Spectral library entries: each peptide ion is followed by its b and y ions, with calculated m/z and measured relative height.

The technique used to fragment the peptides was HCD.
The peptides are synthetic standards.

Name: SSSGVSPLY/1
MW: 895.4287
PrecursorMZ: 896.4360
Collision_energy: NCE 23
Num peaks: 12
295.17 3 y2
319.12 1 b4
392.22 100 y3
418.19 7 b5
479.25 65 y4
505.23 22 b6
578.32 2 y5
602.28 5 b7
635.34 3 y6
715.36 25 b8
722.37 10 y7
809.40 1 y8

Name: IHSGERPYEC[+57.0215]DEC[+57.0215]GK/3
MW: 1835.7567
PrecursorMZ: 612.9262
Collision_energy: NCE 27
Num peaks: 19
147.11 3 y1
204.13 3 y2
251.15 24 b2
338.18 2 b3
340.68 1 b6++
364.16 4 y3
493.21 4 y4
579.22 3 y9++
608.23 1 y5
657.27 1 y10++
672.79 2 b11++
721.79 1 y11++
737.31 2 b12++
750.30 12 y12++
768.27 2 y6
793.81 100 y13++
817.32 1 b13++
862.34 5 y14++
1157.42 1 y9

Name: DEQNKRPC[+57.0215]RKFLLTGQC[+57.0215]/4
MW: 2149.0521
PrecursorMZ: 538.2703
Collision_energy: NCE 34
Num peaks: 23
179.05 100 y1
245.08 8 b2
307.11 1 y2
364.13 1 y3
373.14 2 b3
386.19 3 b6++
438.22 1 b10+++
487.18 1 b4
487.25 1 b11+++
524.94 2 b12+++
555.30 1 y13+++
562.64 9 b13+++
592.78 1 b9++
593.32 1 y14+++
596.32 13 b14+++
615.32 17 b15+++
656.83 1 b10++
658.01 10 b16+++
730.36 1 b11++
786.91 2 b12++
843.45 4 b13++
893.97 1 b14++
922.48 4 b15++

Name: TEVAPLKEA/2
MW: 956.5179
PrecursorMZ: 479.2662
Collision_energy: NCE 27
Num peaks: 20
219.10 1 y2
231.10 100 b2
279.17 9 y5++
314.69 1 y6++
330.17 32 b3
347.19 13 y3
364.22 1 y7++
370.22 1 b7++
401.20 9 b4
428.74 1 y8++
434.74 1 b8++
460.28 3 y4
498.26 1 b5
557.33 70 y5
611.34 1 b6
628.37 47 y6
727.43 47 y7
739.43 1 b7
856.48 2 y8
868.48 2 b8

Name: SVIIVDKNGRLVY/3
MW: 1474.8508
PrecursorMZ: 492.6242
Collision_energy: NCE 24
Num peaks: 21
182.08 4 y1
187.11 19 b2
281.15 1 y2
300.19 5 b3
394.23 1 y3
413.28 1 b4
425.25 1 y7++
482.76 3 y8++
512.34 1 b5
532.30 19 y9++
541.82 1 b10++
588.84 32 y10++
598.36 1 b11++
607.36 1 y5
645.38 100 y11++
647.90 2 b12++
694.92 1 y12++
721.40 2 y6
849.49 1 y7
964.52 1 y8
1063.59 1 y9

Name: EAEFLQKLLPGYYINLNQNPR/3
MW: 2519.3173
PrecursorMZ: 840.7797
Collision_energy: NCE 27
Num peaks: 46
175.12 3 y1
201.09 7 b2
272.17 30 y2
330.13 11 b3
371.20 1 y6++
386.21 19 y3
423.72 2 b7++
428.23 5 y7++
477.20 5 b4
480.26 3 b8++
484.77 8 y8++
514.27 17 y4
536.81 3 b9++
566.30 8 y9++
585.33 1 b10++
590.28 9 b5
613.84 3 b11++
628.32 60 y5
647.83 1 y10++
695.37 13 b12++
718.34 9 b6
724.87 64 y12++
741.40 34 y6
776.91 11 b13++
781.41 6 y13++
833.45 2 b14++
846.44 8 b7
855.44 100 y7
902.00 4 y15++
947.01 6 b16++
959.52 23 b8
966.03 4 y16++
968.53 42 y8
1022.57 4 y17++
1068.06 2 b18++
1072.60 68 b9
1096.10 3 y18++
1131.59 23 y9
1160.63 2 y19++
1226.68 5 b11
1294.65 3 y10
1351.68 5 y11
1389.74 10 b12
1448.73 21 y12
1552.80 7 b13
1665.89 2 b14

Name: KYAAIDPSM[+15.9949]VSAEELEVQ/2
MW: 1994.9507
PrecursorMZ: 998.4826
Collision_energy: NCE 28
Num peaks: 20
147.08 87 y1
246.14 89 y2
434.24 8 b4
488.27 11 y4
547.32 54 b5
590.29 7 b11++
617.31 8 y5
662.35 71 b6
690.33 35 b13++
754.85 100 b14++
759.40 9 b7
811.39 40 b15++
875.91 41 b16++
904.43 9 y8
925.45 29 b17++
993.47 9 b9
1092.54 25 b10
1179.57 10 b11
1250.61 10 b12
1508.69 12 b14

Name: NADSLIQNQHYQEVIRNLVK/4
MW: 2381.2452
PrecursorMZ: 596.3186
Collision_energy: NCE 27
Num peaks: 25
147.11 10 y1
186.09 42 b2
246.18 1 y2
301.11 7 b3
388.15 4 b4
421.28 2 y7++
466.93 2 y11+++
501.23 1 b5
547.63 4 y13+++
549.84 1 y9++
590.32 19 y14+++
614.31 1 b6
628.01 71 y15+++
631.37 6 y10++
665.71 28 y16+++
694.72 49 y17+++
699.90 8 y11++
733.06 100 y18+++
756.74 14 y19+++
763.93 6 y12++
820.95 26 y13++
841.56 1 y7
884.98 45 y14++
941.52 26 y15++
998.06 3 y16++

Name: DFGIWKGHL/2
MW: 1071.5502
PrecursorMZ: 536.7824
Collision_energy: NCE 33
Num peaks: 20
132.10 10 y1
263.10 53 b2
269.16 26 y2
320.12 100 b3
320.68 12 y5++
326.18 56 y3
377.22 9 y6++
405.73 42 y7++
433.21 8 b4
454.28 39 y4
471.24 9 b8++
479.27 25 y8++
619.29 3 b5
640.36 83 y5
747.38 1 b6
753.44 11 y6
804.40 5 b7
810.46 55 y7
941.46 4 b8
957.53 1 y8

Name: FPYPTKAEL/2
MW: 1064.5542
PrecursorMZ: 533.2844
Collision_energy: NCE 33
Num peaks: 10
132.10 30 y1
245.13 30 b2
329.69 12 y6++
408.19 8 b3
411.22 7 y7++
459.75 20 y8++
561.32 15 y5
658.38 100 y6
821.44 37 y7
918.49 10 y8